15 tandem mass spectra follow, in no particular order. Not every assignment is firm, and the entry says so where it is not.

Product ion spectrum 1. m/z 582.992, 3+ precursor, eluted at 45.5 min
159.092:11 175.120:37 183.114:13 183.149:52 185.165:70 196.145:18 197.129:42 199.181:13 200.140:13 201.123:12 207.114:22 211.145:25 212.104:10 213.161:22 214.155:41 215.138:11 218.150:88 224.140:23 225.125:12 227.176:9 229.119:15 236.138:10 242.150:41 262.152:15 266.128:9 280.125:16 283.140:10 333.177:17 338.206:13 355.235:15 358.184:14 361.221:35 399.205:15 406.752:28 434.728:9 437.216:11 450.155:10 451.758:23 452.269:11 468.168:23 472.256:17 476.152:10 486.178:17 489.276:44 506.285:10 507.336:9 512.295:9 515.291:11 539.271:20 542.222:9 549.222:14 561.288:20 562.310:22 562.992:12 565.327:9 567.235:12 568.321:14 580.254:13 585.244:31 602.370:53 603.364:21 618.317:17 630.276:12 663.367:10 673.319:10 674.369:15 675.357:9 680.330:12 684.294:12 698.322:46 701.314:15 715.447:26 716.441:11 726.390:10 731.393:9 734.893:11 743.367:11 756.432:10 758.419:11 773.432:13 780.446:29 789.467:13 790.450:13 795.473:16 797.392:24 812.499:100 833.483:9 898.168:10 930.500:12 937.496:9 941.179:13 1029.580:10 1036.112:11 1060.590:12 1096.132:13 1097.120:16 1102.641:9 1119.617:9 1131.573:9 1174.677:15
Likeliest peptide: QLLLTPNAVVIVEDAK with an aluminium ion in place of three protons (+23.958 Da) (unlocalised)
Confidence: 0.90
Peak identities:
- y2, 218.150
- y3, 333.177
- y4, 486.178
- y5, 585.244
- y6, 698.322
- y7, 797.392
- y7²⁺, 399.205
- b2, 242.150
- b3, 355.235
- y2-H2O, 200.140
- y2-NH3, 201.123
- y4-H2O, 468.168
- y5-H2O, 567.235
- y6-H2O, 680.330
- b2-H2O, 224.140
- b2-NH3, 225.125
- b3-NH3, 338.206
- b8-H2O, 833.483
- a2, 214.155
- internal PNA, 283.140

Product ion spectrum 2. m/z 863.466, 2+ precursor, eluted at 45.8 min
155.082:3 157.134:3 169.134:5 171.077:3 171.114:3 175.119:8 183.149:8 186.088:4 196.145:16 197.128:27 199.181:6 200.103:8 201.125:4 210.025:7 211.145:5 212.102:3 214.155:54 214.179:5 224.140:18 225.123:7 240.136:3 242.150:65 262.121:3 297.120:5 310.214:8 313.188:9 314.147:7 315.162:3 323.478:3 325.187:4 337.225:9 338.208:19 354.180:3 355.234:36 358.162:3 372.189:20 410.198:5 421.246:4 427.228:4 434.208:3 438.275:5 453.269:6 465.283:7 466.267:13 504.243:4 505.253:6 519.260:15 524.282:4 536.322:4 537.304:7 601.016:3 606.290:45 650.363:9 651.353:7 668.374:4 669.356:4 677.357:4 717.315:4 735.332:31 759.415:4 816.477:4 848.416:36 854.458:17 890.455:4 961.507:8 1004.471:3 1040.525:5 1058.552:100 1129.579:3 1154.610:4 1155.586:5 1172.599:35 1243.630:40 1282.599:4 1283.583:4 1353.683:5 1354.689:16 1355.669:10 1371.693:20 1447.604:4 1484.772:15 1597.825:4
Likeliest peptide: QLLQANPILESFGN(-nh3)AK
Confidence: 0.65
Peak identities:
- y4, 372.189
- y5, 519.260
- y6, 606.290
- y7, 735.332
- y8, 848.416
- y9, 961.507
- y10, 1058.552
- y11, 1172.599
- y12, 1243.630
- y13, 1371.693
- y14, 1484.772
- b2, 242.150
- b3, 355.234
- b6, 668.374
- y2-NH3, 201.125
- y4-H2O, 354.180
- y7-H2O, 717.315
- y13-H2O, 1353.683
- b2-H2O, 224.140
- b2-NH3, 225.123
- b3-H2O, 337.225
- b3-NH3, 338.208
- b4-H2O, 465.283
- b4-NH3, 466.267
- b5-H2O, 536.322
- b5-NH3, 537.304
- b6-H2O, 650.363
- b6-NH3, 651.353
- a2, 214.155
- precursor-H2O²⁺, 854.458
- internal PI-CO, 183.149
- internal AN, 186.088
- internal QA, 200.103
- internal PI, 211.145
- internal NP, 212.102
- internal LQA, 313.188
- internal QAN, 314.147
- internal NPI, 325.187
- internal LQAN, 427.228
- internal NPIL, 438.275
- internal PILE, 453.269

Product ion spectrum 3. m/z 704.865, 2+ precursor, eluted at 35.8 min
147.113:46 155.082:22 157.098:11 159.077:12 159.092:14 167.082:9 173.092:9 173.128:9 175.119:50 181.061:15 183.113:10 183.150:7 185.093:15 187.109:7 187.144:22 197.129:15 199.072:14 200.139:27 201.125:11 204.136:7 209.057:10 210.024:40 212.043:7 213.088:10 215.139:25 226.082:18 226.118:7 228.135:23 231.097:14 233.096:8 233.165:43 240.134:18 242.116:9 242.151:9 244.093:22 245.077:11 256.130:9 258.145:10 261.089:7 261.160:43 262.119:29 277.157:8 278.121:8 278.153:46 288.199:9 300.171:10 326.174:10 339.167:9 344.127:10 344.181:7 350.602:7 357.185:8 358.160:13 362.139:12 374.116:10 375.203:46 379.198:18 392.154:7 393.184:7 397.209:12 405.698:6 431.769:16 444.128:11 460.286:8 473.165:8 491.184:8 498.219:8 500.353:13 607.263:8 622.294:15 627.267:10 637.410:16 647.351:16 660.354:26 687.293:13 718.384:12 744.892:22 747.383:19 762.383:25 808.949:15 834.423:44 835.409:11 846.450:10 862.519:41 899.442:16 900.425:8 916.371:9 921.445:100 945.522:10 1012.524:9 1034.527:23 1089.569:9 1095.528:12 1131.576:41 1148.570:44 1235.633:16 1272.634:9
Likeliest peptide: FLNLSSSPSMAVR
Confidence: 0.90
Peak identities:
- y1, 175.119
- y6, 660.354
- y7, 747.383
- y8, 834.423
- y9, 921.445
- y10, 1034.527
- y11, 1148.570
- b2, 261.160
- b3, 375.203
- a2, 233.165

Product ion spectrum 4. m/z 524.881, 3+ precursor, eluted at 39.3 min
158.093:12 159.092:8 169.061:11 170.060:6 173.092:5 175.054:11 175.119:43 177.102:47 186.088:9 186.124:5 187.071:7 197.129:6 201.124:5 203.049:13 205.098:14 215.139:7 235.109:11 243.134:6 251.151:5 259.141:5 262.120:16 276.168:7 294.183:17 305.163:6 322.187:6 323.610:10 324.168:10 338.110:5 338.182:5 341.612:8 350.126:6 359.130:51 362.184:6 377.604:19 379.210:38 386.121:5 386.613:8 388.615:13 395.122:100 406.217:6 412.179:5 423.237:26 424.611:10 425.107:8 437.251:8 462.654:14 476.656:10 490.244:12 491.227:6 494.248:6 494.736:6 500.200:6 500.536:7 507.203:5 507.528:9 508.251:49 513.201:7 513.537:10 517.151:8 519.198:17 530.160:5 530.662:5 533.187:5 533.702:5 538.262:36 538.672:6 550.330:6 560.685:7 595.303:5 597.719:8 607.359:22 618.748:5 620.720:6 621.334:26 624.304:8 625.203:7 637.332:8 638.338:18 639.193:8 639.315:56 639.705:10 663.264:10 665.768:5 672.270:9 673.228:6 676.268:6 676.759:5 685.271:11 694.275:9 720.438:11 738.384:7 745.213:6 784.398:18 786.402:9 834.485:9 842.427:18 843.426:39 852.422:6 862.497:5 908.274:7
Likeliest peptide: GQGTYEDYLEGFR with a calcium ion in place of two protons (+37.947 Da); the site is not settled
Confidence: 0.90
Peak identities:
- y1, 175.119
- y2, 322.187
- y3, 379.210
- y4, 508.251
- y5, 621.334
- y6, 784.398
- y8²⁺, 533.702
- y10²⁺, 665.768
- y11²⁺, 694.275
- b2, 186.088
- y2-NH3, 305.163
- y3-NH3, 362.184
- y4-H2O, 490.244
- y4-NH3, 491.227
- y11-H2O²⁺, 685.271
- b2-NH3, 169.061
- a2, 158.093
- precursor-NH3³⁺, 519.198

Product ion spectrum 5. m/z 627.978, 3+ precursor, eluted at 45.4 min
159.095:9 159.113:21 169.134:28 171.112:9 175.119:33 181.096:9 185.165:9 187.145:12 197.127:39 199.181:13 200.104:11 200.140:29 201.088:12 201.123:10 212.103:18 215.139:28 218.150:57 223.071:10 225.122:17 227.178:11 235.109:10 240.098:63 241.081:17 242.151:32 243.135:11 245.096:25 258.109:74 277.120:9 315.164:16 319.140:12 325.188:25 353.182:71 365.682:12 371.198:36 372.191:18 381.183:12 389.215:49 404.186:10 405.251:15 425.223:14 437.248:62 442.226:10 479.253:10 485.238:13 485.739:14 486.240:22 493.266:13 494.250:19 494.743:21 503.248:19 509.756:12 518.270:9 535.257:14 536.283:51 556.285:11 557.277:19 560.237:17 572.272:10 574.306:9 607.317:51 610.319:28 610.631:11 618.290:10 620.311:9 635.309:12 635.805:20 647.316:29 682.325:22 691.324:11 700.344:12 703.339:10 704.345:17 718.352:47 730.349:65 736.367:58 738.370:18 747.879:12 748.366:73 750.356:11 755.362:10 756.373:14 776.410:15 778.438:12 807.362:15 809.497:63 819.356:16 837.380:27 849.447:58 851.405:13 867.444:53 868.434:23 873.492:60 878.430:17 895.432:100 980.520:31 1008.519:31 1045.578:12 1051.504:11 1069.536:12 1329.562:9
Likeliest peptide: no reliable match

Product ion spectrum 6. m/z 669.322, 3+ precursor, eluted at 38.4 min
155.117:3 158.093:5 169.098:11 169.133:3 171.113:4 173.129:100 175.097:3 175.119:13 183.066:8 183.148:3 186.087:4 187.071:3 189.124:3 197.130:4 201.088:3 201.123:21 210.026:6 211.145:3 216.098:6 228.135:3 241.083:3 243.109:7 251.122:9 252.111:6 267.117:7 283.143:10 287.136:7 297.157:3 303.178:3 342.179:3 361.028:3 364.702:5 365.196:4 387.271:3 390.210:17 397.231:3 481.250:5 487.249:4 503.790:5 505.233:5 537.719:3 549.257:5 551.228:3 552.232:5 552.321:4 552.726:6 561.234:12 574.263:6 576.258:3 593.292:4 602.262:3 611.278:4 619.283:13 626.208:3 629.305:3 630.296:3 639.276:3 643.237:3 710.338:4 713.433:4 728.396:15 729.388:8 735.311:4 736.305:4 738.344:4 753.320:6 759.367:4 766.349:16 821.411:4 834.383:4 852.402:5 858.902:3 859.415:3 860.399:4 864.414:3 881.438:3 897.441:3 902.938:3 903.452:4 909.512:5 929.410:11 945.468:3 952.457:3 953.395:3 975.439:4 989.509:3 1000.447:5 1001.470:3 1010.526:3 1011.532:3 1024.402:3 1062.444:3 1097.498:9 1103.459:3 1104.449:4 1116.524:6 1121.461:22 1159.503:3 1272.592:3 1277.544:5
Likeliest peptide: unidentified

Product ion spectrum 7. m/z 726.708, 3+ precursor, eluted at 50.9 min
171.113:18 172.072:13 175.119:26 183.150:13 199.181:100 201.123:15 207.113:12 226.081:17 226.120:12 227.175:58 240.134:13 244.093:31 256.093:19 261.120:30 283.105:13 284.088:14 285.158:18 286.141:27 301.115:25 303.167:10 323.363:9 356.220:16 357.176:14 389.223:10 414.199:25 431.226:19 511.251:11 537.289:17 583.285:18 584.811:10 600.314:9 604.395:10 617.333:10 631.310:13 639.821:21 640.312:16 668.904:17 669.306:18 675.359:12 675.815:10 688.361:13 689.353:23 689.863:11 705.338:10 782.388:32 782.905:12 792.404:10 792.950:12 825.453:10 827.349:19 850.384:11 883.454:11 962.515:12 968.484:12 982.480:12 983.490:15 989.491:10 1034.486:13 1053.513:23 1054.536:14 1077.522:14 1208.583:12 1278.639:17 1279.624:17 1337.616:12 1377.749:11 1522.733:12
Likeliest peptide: LLEMNLMHAPQVADAILGNQ
Confidence: 0.90
Peak identities:
- y2, 261.120
- y4, 431.226
- b2, 227.175
- b3, 356.220
- b8, 982.480
- b9, 1053.513
- b11, 1278.639
- b11²⁺, 639.821
- b12²⁺, 689.353
- b14²⁺, 782.388
- y2-NH3, 244.093
- y3-NH3, 301.115
- y4-NH3, 414.199
- y9-NH3, 883.454
- b5-H2O, 583.285
- b11-NH3²⁺, 631.310
- a2, 199.181
- internal VA, 171.113
- internal GN, 172.072
- internal PQ, 226.120
- internal LGN, 285.158
- internal VAD, 286.141
- internal VADA, 357.176
- internal PQVAD, 511.251

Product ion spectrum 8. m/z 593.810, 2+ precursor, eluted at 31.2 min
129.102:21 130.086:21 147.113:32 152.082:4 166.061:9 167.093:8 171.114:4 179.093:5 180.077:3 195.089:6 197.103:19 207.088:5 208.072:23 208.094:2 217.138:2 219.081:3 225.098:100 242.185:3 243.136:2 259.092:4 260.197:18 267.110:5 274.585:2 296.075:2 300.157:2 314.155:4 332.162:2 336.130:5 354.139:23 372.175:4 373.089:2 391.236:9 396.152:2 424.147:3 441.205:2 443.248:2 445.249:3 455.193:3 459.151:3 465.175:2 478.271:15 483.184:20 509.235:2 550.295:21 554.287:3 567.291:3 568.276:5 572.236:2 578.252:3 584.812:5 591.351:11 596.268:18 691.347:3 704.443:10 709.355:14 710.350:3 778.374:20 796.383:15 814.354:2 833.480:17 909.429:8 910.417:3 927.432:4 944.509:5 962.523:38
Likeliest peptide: SHEEILSMLK
Confidence: 0.99
Peak identities:
- y1, 147.113
- y2, 260.197
- y3, 391.236
- y4, 478.271
- y5, 591.351
- y6, 704.443
- y7, 833.480
- y8, 962.523
- y9²⁺, 550.295
- b2, 225.098
- b3, 354.139
- b4, 483.184
- b5, 596.268
- b6, 709.355
- b7, 796.383
- b8, 927.432
- y1-H2O, 129.102
- y1-NH3, 130.086
- y2-H2O, 242.185
- y8-H2O, 944.509
- b2-H2O, 207.088
- b3-H2O, 336.130
- b4-H2O, 465.175
- b5-H2O, 578.252
- b6-H2O, 691.347
- b7-H2O, 778.374
- a2, 197.103
- a5, 568.276
- precursor-H2O²⁺, 584.812
- internal SM, 219.081
- internal EI, 243.136
- internal EE, 259.092
- internal HE, 267.110
- internal LSM-H2O, 314.155
- internal LSM, 332.162
- internal EEI, 372.175
- internal HEE, 396.152
- internal EILS, 443.248
- internal ILSM, 445.249
- internal HEEI, 509.235

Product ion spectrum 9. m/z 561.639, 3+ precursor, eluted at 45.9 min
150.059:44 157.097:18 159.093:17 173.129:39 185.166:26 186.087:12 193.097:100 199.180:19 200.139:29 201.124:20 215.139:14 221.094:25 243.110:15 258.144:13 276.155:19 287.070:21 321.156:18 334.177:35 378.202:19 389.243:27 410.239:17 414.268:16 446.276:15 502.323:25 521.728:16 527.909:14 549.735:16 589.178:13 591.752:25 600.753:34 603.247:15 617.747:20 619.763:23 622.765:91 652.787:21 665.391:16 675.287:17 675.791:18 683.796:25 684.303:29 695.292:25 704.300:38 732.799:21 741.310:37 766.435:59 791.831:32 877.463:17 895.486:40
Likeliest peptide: GYIVGANIETYLLEK
Confidence: 0.99
Peak identities:
- y2, 276.155
- y3, 389.243
- y4, 502.323
- y5, 665.391
- y6, 766.435
- y7, 895.486
- b2, 221.094
- b3, 334.177
- y2-H2O, 258.144
- y7-H2O, 877.463
- a2, 193.097
- internal GAN, 243.110
- internal TYL, 378.202

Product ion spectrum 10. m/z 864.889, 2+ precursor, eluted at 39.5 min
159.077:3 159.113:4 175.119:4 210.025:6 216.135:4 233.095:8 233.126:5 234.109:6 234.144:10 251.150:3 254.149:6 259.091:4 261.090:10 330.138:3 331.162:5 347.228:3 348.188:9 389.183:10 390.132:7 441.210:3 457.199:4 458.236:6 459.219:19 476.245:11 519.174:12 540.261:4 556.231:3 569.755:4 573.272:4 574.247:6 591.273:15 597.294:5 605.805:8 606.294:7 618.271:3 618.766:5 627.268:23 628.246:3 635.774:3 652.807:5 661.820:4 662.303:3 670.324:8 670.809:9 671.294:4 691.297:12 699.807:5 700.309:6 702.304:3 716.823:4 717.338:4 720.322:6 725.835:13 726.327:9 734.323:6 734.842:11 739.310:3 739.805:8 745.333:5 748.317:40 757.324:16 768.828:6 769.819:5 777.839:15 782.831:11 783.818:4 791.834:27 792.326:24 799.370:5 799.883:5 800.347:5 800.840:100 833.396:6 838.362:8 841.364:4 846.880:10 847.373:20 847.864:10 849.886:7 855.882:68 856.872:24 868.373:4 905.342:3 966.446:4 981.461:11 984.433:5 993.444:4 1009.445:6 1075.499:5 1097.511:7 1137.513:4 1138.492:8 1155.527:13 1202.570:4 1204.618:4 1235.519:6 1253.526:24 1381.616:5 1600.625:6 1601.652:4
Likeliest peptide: not identified

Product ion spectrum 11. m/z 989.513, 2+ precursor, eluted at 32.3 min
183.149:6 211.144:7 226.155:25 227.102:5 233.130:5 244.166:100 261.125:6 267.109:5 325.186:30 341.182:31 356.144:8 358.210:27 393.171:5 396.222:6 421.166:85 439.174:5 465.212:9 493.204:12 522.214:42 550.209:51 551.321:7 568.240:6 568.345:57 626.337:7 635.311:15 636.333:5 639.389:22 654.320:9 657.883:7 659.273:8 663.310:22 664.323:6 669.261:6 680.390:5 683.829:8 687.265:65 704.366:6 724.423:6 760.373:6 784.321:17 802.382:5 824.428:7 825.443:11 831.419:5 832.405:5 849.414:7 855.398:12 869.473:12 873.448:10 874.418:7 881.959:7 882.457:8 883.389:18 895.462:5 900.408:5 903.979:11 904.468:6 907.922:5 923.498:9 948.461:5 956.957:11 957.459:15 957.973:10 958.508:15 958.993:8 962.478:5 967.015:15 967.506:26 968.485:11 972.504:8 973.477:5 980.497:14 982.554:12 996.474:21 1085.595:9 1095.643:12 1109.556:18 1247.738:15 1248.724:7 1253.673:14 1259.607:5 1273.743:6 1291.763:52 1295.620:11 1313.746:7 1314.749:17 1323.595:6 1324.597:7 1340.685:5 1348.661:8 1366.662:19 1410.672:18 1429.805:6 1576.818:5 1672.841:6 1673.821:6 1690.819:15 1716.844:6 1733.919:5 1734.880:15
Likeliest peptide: VAPEEHPVLLTEAPLNPK, carrying an aluminium ion in place of three protons (+23.958 Da) at an undetermined site
Confidence: 0.90
Peak identities:
- y2, 244.166
- y3, 358.210
- y5, 568.345
- y6, 639.389
- y8, 869.473
- y9, 982.554
- y10, 1095.643
- y12, 1291.763
- y16²⁺, 904.468
- b4, 421.166
- b5, 550.209
- b6, 687.265
- b7, 784.321
- b8, 883.389
- b9, 996.474
- b10, 1109.556
- b16, 1734.880
- y2-H2O, 226.155
- y3-NH3, 341.182
- y5-NH3, 551.321
- y12-H2O, 1273.743
- y16-H2O²⁺, 895.462
- b6-H2O, 669.261
- b16-H2O, 1716.844
- a4, 393.171
- a5, 522.214
- a6, 659.273
- a8, 855.398
- a9, 968.485
- internal PL-CO, 183.149
- internal PL, 211.144
- internal EH, 267.109
- internal PLN, 325.186
- internal APLN, 396.222

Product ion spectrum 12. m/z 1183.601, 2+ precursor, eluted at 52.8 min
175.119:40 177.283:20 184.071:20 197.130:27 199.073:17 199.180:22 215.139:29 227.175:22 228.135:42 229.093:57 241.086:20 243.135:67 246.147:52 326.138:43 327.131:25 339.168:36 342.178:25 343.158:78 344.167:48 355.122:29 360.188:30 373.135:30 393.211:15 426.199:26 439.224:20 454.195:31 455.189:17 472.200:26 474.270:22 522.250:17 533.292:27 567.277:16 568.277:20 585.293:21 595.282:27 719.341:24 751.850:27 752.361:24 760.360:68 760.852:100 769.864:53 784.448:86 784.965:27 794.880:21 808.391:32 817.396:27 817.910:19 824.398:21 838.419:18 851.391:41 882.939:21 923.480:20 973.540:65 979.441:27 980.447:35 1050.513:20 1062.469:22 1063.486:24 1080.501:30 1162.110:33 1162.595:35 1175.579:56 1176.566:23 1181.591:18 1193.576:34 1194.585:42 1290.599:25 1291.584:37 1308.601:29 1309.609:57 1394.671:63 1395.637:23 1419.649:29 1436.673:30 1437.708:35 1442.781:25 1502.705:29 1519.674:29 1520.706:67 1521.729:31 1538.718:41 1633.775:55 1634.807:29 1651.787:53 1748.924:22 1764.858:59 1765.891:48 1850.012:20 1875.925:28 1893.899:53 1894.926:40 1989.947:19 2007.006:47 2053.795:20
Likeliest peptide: EENVEIHQTLDQ(deam)TLLELNNL
Confidence: 0.75
Peak identities:
- y2, 246.147
- y3, 360.188
- b3, 373.135
- b4, 472.200
- b7, 851.391
- b8, 979.441
- b9, 1080.501
- b10, 1193.576
- b11, 1308.601
- b12²⁺, 719.341
- b13, 1538.718
- b13²⁺, 769.864
- b14, 1651.787
- b15, 1764.858
- b15²⁺, 882.939
- b16, 1893.899
- b17, 2007.006
- y2-H2O, 228.135
- y3-H2O, 342.178
- y3-NH3, 343.158
- y5-NH3, 585.293
- y14-H2O, 1634.807
- y14-H2O²⁺, 817.910
- y15-NH3, 1748.924
- b2-H2O, 241.086
- b3-H2O, 355.122
- b4-H2O, 454.195
- b9-H2O, 1062.469
- b9-NH3, 1063.486
- b10-H2O, 1175.579
- b10-NH3, 1176.566
- b11-H2O, 1290.599
- b11-NH3, 1291.584
- b12-H2O, 1419.649
- b13-H2O, 1520.706
- b13-H2O²⁺, 760.852
- b14-H2O, 1633.775
- b14-H2O²⁺, 817.396
- b16-H2O, 1875.925
- b17-NH3, 1989.947
- internal TL-H2O, 197.130
- internal LL-CO, 199.180
- internal TL, 215.139
- internal LL, 227.175
- internal NN, 229.093
- internal EI, 243.135
- b10 isotope, 1194.585

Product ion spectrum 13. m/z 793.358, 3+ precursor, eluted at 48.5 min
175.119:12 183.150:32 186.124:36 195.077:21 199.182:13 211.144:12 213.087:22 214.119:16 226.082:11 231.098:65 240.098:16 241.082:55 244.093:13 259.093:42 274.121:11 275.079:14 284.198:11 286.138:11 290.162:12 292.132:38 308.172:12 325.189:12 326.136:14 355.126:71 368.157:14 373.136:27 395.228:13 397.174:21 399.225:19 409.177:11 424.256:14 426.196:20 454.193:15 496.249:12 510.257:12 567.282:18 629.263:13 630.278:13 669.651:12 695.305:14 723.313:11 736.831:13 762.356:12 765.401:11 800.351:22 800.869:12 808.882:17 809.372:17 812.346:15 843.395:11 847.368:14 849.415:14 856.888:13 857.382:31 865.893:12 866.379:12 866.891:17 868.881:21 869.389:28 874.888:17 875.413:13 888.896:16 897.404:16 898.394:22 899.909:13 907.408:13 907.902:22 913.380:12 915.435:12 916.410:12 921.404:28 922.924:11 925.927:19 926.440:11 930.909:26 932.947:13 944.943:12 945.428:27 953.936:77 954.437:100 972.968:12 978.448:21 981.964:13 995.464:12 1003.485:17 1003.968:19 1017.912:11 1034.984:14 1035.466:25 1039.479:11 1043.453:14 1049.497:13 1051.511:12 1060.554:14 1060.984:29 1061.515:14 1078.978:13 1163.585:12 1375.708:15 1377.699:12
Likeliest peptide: EENVGLHQTLDQTLNELNC(cam)I and a calcium ion in place of two protons (+37.947 Da), position not fixed by the fragments
Confidence: 0.40
Peak identities:
- y2, 292.132
- y6, 762.356
- y7, 875.413
- y14²⁺, 868.881
- y16²⁺, 953.936
- y17²⁺, 1003.485
- b2, 259.093
- b3, 373.136
- b15²⁺, 865.893
- y2-H2O, 274.121
- y15-H2O²⁺, 916.410
- y16-H2O²⁺, 944.943
- y16-NH3²⁺, 945.428
- b2-H2O, 241.082
- b3-H2O, 355.126
- b4-H2O, 454.193
- b11-NH3²⁺, 629.263
- b14-NH3²⁺, 800.351
- b15-H2O²⁺, 856.888
- b15-NH3²⁺, 857.382
- b16-H2O²⁺, 921.404
- b17-NH3²⁺, 978.448
- b18-H2O²⁺, 1034.984
- b18-NH3²⁺, 1035.466
- a2, 231.098
- internal GLH, 308.172
- y14²⁺ isotope, 869.389
- y16²⁺ isotope, 954.437

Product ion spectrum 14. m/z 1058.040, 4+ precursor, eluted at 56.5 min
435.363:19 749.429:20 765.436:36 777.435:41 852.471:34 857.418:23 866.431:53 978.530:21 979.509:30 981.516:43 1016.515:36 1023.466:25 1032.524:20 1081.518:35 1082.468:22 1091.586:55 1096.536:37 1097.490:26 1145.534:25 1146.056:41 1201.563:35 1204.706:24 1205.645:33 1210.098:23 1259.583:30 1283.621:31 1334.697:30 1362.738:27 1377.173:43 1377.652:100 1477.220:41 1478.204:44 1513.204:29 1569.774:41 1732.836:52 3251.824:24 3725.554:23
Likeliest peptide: KYSVWIGGSILASLSTFQQMWISKQEYDESGPSIVHR selected as M+1
Confidence: 0.65
Other candidates: KYSVWIGGSILASLSTFQQ(deam)MWISKQEYDESGPSIVHR, probability 0.15; KYSVWIGGSILASLSTFQ(deam)QMWISKQEYDESGPSIVHR, probability 0.10
Peak identities (top candidate):
- y7, 765.436
- y8, 852.471
- y9, 981.516
- y10, 1096.536
- y11, 1259.583
- y15²⁺, 866.431
- y18²⁺, 1081.518
- y19²⁺, 1145.534
- y23²⁺, 1377.173
- y25²⁺, 1477.220
- b6, 777.435
- b10, 1091.586
- b13, 1362.738
- y15-H2O²⁺, 857.418
- a6, 749.429

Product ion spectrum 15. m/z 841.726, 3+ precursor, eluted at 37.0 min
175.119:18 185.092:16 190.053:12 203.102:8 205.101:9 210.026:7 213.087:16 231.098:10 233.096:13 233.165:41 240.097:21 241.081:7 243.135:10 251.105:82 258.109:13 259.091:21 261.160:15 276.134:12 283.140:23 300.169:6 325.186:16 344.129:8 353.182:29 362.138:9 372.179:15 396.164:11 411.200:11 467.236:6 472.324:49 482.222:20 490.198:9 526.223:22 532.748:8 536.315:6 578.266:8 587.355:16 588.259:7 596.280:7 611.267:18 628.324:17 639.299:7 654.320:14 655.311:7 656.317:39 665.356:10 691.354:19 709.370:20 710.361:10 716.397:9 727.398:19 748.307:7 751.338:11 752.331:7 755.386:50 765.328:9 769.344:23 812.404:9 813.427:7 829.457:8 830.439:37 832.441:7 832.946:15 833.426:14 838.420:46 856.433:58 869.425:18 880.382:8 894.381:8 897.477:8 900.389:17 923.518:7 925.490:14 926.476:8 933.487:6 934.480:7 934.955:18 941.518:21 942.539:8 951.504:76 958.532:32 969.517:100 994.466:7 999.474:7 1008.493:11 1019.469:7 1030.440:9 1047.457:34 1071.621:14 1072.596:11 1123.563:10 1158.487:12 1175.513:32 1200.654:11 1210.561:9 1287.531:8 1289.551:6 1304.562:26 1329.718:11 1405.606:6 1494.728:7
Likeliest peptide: FLSNGHVTIPGQQDKDMFQETM
Confidence: 0.90
Peak identities:
- y2, 251.105
- b2, 261.160
- b6, 656.317
- b7, 755.386
- b8, 856.433
- b9, 969.517
- b14, 1494.728
- b16²⁺, 869.425
- b17²⁺, 934.955
- b18²⁺, 1008.493
- y2-H2O, 233.096
- y3-H2O, 362.138
- y4-H2O, 490.198
- b8-H2O, 838.420
- b9-H2O, 951.504
- b18-H2O²⁺, 999.474
- a2, 233.165
- a6, 628.324
- a9, 941.518
- internal PGQ, 283.140
- internal SNGH, 396.164
- internal PGQQ, 411.200
- internal PGQQD, 526.223
- internal PGQQDK, 654.320

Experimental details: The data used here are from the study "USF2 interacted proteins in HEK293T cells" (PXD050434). Species sampled: Homo sapiens. Sample conditions: strain: HEK293T; material: cells; genotype: overexpression of GFP-USF2; treatment: GFP-Trap pull-down (bait GFP-USF2); extract: GFP-Trap eluate. The peptides result from digestion with trypsin. Instrument: Orbitrap Exploris 240; fragmentation: HCD.